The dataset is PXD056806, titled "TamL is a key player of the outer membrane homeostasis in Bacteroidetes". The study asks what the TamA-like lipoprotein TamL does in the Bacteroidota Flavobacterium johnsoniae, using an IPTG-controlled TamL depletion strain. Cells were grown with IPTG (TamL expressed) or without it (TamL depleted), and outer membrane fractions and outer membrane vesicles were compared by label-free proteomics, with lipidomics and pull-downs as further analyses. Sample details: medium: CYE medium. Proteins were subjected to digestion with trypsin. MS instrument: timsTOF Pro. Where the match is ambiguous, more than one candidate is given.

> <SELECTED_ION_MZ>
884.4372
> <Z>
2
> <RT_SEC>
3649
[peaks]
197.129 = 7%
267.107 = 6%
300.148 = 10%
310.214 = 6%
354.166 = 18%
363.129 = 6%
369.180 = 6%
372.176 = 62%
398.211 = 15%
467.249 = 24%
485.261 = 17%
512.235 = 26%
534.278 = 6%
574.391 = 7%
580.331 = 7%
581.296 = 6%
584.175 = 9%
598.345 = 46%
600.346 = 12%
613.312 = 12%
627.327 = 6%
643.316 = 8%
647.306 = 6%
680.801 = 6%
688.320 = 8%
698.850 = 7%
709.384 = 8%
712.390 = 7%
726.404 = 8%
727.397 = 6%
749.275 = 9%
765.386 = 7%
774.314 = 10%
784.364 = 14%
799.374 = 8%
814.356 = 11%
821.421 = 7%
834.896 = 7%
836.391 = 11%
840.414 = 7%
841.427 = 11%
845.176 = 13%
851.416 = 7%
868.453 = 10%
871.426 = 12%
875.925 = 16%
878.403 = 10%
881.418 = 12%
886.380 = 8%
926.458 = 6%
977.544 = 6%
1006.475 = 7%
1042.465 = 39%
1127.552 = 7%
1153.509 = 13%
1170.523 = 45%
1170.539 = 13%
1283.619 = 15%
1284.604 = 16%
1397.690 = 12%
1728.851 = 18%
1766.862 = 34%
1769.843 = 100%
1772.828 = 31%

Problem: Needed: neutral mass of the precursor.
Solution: From (m/z − 1.00728) × 2 we get 1766.860 Da.

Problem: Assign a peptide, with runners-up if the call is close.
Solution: ELEIIQDSNTLN[+0.9840]SYK
Conf.: 0.90
Not ruled out: none close

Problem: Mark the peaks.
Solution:
mz,ion
354.166,b3-H2O
372.176,b3
467.249,b4-H2O
485.261,b4
512.235,y4
580.331,b5-H2O
598.345,b5
698.850,y12^2
709.384,b6-NH3
726.404,b6
840.414,y7
841.427,b7
875.925,p-NH3^2
1042.465,y9
1153.509,y10-NH3
1170.523,y10
1283.619,y11

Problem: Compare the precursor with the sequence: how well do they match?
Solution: The calculated m/z comes out at 884.4360, for an error of +1.4 ppm.

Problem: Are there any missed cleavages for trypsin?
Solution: None were missed.

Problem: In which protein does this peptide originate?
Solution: MORN repeat protein (Fjoh_0610, A5FMC4), residues 197 to 211.

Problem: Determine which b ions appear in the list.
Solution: b3, b4, b5, b6 and b7.